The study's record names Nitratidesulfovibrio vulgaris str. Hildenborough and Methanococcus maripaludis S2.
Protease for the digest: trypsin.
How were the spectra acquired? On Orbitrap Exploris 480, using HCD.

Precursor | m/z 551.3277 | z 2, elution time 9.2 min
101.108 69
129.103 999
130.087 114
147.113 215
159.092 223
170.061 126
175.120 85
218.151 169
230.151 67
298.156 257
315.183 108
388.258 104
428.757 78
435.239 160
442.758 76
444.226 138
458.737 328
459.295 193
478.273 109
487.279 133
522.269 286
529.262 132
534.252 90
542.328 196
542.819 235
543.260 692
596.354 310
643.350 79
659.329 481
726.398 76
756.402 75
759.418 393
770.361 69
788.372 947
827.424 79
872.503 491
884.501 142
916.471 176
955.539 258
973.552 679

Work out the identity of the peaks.
y1 147.113
y2 218.151
y4 388.258
y5 459.295
y6 596.354
y7 759.418
y8 872.503
y9 973.552
y9++ 487.279
b2 230.151
b8 884.501
b8++ 442.758
b9 955.539
b9++ 478.273
y1-H2O 129.103
y1-NH3 130.087
a1 101.108
precursor-NH3++ 542.819

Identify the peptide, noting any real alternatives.
KTLYHAGLAK
Estimated probability: 99%
Apparently also in the isolation window: WKEHSPYR (2+), giving y1 175.120, b2 315.183, y3 435.239, b3 444.226, y4 522.269, y5 659.329, y6 788.372, y7 916.471